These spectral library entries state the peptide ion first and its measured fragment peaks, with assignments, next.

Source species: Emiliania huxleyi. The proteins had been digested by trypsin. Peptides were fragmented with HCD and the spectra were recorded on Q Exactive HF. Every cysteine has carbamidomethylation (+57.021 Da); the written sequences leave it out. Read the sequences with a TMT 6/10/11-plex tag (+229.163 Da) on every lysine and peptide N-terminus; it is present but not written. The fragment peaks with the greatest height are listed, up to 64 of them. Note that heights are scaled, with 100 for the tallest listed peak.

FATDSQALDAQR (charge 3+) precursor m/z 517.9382
101.072/6 [imm Q]
110.072/7
112.087/3 [imm R-NH3]
115.087/3
116.071/3
120.081/4 [imm F]
136.076/4
139.050/3
157.134/5
158.093/7 [y1-NH3]
159.077/3
159.092/4
173.150/6
175.119/31 [y1]
176.160/5
181.061/3
183.077/4
185.056/6
186.153/6
188.160/7
198.088/3
199.072/3
200.103/8
216.098/4
229.119/3
229.167/4
230.171/100 [intact tag]
248.181/13
266.160/4
269.125/3
273.213/3
286.151/4 [y2-NH3]
301.244/7
315.260/10
317.203/3
329.239/12
339.178/4
343.255/11
349.244/4 [a1]
356.713/3
358.184/3
374.215/31 [y3]
376.276/18
377.239/17 [b1]
400.277/4
420.281/4 [a2]
430.287/6
448.276/23 [b2]
460.280/7
463.308/11
489.242/18 [y4]
489.324/4
531.314/9 [b3-H2O]
549.324/11 [b3]
573.364/3
576.392/3
602.326/10 [y5]
664.351/22 [b4]
673.364/7 [y6]
691.401/3
707.433/5
733.372/3 [b5-H2O]
878.531/3
880.546/4
Confidence in the match: very strong

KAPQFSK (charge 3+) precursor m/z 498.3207
115.087/3
120.081/2 [imm F]
156.123/3
157.133/1
173.150/8
175.119/5
175.156/2
176.160/3
186.153/8
188.160/6
198.124/1
221.160/2
226.119/9
229.167/3
230.170/100 [intact tag]
247.197/10
248.181/9
279.719/4
280.220/29
294.218/20 [b1++]
313.244/3
315.237/2
315.739/29
329.736/12 [b2++]
345.198/7
356.268/3
376.276/20 [y1]
386.776/4
400.276/2
427.794/1
428.295/17
430.301/4
432.312/7
433.310/4
442.292/13 [b4++]
458.282/3
463.308/15 [y2]
465.787/3
466.301/3
466.802/6
492.645/2 [parent-NH3+++]
501.337/4
501.829/4
503.350/3
504.347/4
515.827/1 [b5++]
539.340/3
559.434/4 [a1]
568.349/4
587.428/11 [b1]
610.376/14 [y3]
630.471/2 [a2]
652.424/3
658.465/4 [b2]
667.914/2
668.413/9
668.915/10
669.418/12
676.356/2
835.488/13 [y5]
841.497/2
842.495/3
906.526/6 [y6]
1182.713/2
Confidence in the match: very strong

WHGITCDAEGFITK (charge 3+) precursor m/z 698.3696
103.055/4
110.072/7 [imm H]
119.082/6
120.081/42 [imm F]
133.043/7 [imm C(cam)]
136.076/6
143.118/8
159.077/7 [internal DA-CO]
169.061/4
171.077/4
173.150/14
175.119/5
176.160/8
177.103/5
185.056/5
186.153/7
187.072/9 [internal DA]
187.108/8
188.160/5
222.103/6
230.170/92 [intact tag]
233.165/6
247.197/4
248.181/12
254.150/5
258.109/6 [internal AEG]
262.086/10 [internal TC]
263.161/44
276.065/12 [internal CD]
277.158/43 [b2++]
286.104/12
287.192/4 [y3-NH3++]
291.671/10
305.669/54 [b3++]
343.254/4
347.102/7 [internal CDA]
348.213/33
362.211/11 [b4++]
376.276/68 [y1]
377.113/18 [internal TCD]
388.255/8 [a1]
403.729/30 [b5-H2O++]
412.734/10 [b5++]
416.250/31 [b1]
433.297/6
438.186/4
459.313/9 [y2-H2O]
464.815/5
477.324/100 [y2]
492.751/4 [b6++]
504.759/7
525.314/11 [a2]
541.258/6 [b7-H2O++]
550.264/36 [b7++]
553.309/27 [b2]
585.781/6 [b8++]
590.408/39 [y3]
591.859/5
610.330/44 [b3]
695.420/11 [a4]
723.414/19 [b4]
737.476/5 [y4]
794.498/15 [y5]
806.452/6 [b5-H2O]
Confidence in the match: very strong